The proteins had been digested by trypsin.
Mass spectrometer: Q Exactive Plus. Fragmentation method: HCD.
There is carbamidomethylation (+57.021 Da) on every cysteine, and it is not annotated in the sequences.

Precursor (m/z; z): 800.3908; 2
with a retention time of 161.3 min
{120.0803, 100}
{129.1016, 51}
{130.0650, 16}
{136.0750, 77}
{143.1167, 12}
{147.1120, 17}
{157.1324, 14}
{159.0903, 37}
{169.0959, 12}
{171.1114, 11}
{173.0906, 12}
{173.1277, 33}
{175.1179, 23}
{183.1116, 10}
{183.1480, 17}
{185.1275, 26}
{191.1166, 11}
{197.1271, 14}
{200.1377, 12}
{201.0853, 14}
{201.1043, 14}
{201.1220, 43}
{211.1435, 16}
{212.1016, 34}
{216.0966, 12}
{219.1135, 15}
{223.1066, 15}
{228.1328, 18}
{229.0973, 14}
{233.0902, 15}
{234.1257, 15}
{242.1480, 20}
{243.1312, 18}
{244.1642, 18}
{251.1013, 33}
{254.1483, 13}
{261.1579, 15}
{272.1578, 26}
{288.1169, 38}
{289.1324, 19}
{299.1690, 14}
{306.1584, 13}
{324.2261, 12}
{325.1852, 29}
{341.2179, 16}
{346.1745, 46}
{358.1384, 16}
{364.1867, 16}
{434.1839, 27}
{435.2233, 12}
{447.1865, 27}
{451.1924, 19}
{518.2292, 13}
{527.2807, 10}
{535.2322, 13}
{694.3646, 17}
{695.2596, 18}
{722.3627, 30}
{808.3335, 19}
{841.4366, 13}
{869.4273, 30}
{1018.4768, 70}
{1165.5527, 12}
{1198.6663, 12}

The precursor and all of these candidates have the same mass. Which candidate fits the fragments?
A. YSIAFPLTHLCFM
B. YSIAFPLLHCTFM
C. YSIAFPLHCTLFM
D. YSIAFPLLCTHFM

D, namely YSIAFPLLCTHFM. b and y ion matches: 6 for A, 7 for B, 6 for C and 9 for D.

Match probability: 99%
Assigned peaks: 434.1839 = y3 | 535.2322 = y4 | 695.2596 = y5 | 808.3335 = y6 | 1018.4768 = y8 | 1165.5527 = y9 | 251.1013 = b2 | 364.1867 = b3 | 435.2233 = b4 | 233.0902 = b2-H2O | 346.1745 = b3-H2O | 223.1066 = a2 | 254.1483 = internal SIA-H2O | 272.1578 = internal SIA | 324.2261 = internal PLL | 722.3627 = internal PLLCTH | 120.0803 = imm F | 136.0750 = imm Y